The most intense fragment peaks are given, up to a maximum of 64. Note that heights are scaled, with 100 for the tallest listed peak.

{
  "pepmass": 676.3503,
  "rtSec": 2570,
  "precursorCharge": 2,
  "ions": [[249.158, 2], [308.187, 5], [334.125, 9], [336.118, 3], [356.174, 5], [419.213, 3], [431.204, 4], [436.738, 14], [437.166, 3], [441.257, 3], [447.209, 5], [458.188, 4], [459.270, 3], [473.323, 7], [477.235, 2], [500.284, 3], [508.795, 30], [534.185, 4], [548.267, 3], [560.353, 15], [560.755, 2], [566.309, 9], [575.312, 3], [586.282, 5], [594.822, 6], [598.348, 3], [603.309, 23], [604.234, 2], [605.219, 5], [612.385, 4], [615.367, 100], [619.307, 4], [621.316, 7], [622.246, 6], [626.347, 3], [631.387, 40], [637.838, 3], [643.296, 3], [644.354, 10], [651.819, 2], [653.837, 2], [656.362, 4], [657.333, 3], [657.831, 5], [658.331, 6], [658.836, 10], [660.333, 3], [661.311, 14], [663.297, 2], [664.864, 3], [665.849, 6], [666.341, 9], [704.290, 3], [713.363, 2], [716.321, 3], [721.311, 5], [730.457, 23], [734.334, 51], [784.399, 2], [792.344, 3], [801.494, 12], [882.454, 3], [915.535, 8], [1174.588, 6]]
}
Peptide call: YGDTNAVASGLKR
Confidence: 99%
Competing matches: nothing close
Elemental formula: C57H94N18O20
Precursor error: -2.3 ppm
Matched intensity: 34%
Cleavages seen: 9 of 12
Measured neutral mass: 1350.686 Da
Termini: one end was not made by the enzyme
Order not fixed by the main ion series: G10-R13
Peak identities:
y4	473.323
y5	560.353
y6	631.387
y7	730.457
y8	801.494
y9	915.535
y10^2+	508.795
y11^2+	566.309
y12^2+	594.822
b3	336.118
b4	437.166
b6	622.246
b7	721.311
b8	792.344
y10-NH3^2+	500.284
b5-NH3	534.185
b6-H2O	604.234
b6-NH3	605.219
b7-NH3	704.290

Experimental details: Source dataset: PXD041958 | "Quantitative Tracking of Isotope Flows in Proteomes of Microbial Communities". The study develops a proteomic stable isotope probing method that identifies and quantifies 15N incorporation into thousands of proteins from microbial community samples. It was validated with acid mine drainage biofilm standards of known 15N enrichment and then used to follow 15N flow from established into regrowing biofilms over time. These runs are repeat injections of one dynamic SIP sample at the first time point. Recorded for this sample: organism: acid mine drainage microbial community; material: biofilm; time: time point 0; setting: laboratory bioreactor, 40 °C, aerobic. Protease for the digest: trypsin. MS/MS on LTQ Orbitrap Velos, fragmentation by CID.